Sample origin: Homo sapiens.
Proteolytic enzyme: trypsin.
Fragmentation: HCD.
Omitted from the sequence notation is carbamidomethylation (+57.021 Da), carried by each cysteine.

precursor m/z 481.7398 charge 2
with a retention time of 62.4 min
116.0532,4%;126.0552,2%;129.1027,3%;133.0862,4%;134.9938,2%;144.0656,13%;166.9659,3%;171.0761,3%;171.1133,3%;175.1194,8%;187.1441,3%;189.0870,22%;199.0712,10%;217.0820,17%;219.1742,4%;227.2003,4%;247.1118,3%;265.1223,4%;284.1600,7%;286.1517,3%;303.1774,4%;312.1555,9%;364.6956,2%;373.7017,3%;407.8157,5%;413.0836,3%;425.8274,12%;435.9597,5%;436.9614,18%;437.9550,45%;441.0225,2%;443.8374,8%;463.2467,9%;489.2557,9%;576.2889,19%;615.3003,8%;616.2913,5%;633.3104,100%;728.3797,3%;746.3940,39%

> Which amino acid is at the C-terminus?
Residue: arginine (R).

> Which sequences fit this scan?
{"DTLGSWQR": "confident, 99%"}

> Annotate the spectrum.
171.1133 (internal LG); 175.1194 (y1); 189.0870 (a2); 199.0712 (b2-H2O); 217.0820 (b2); 286.1517 (y2-NH3); 303.1774 (y2); 312.1555 (b3-H2O); 364.6956 (y6-H2O^2); 373.7017 (y6^2); 489.2557 (y3); 576.2889 (y4); 615.3003 (y5-H2O); 633.3104 (y5); 728.3797 (y6-H2O); 746.3940 (y6)

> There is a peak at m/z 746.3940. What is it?
The annotation at m/z 746.3940 is y6, which stands for the last 6 residues (LGSWQR), charge 1+.

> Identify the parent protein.
Bifunctional polynucleotide phosphatase/kinase (PNKP, Q96T60), residues 397 to 404.

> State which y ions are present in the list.
y1, y2, y3, y4, y5 and y6.